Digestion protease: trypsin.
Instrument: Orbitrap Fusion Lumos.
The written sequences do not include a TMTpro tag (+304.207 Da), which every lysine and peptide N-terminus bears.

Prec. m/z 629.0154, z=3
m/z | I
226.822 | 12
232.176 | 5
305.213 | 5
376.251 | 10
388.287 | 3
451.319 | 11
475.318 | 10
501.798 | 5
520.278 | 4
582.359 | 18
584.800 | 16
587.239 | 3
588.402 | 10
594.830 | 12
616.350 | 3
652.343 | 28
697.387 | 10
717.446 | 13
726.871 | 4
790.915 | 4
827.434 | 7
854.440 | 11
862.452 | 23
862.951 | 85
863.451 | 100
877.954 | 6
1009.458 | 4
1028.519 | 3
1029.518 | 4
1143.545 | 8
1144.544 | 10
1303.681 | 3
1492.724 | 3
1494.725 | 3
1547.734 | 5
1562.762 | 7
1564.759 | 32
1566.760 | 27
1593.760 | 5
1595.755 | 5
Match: AVLEERADDMK
Confidence: almost certain
Mods: only the fixed ones | Theoretical neutral mass: 1884.0272 Da | Share of listed intensity explained: 29% | Bonds covered: 9 of 10
Assigned peaks:
| m/z | ion |
|---|---|
| 305.213 | intact tag |
| 376.251 | b1 |
| 451.319 | y1 |
| 475.318 | b2 |
| 501.798 | b6^2 |
| 520.278 | y6^2 |
| 582.359 | y2 |
| 584.800 | y7^2 |
| 588.402 | b3 |
| 594.830 | b8^2 |
| 652.343 | b9^2 |
| 697.387 | y3 |
| 717.446 | b4 |
| 1303.681 | b9 |